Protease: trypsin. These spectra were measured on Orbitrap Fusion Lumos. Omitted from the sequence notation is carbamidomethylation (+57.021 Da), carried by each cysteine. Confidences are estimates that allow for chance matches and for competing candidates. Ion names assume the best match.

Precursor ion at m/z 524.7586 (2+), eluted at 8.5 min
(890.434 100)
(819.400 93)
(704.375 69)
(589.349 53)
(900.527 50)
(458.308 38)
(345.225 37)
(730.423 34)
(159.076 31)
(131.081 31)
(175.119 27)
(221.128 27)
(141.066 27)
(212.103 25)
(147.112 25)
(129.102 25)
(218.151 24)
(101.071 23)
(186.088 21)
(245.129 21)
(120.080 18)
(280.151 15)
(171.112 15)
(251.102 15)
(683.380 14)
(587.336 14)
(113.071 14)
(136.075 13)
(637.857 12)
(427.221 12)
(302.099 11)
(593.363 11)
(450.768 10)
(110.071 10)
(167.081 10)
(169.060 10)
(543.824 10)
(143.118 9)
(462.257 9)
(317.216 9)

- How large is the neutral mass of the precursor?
  1047.503 Da, i.e. (m/z − 1.00728) × 2.

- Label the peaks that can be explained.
  * 131.081 = a2
* 141.066 = b2-H2O
* 143.118 = int AV-CO
* 159.076 = b2
* 171.112 = int AV
* 175.119 = y1
* 212.103 = b3-H2O
* 245.129 = int ML
* 302.099 = int ADD
* 345.225 = y3
* 458.308 = y4
* 589.349 = y5
* 704.375 = y6
* 819.400 = y7
* 890.434 = y8

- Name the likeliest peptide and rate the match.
  GTADDMLAVR (confidence 0.99)

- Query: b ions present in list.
  b2.

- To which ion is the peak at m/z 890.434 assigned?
  You are looking at y8 at m/z 890.434, which corresponds to the last 8 residues (ADDMLAVR), charge 1+.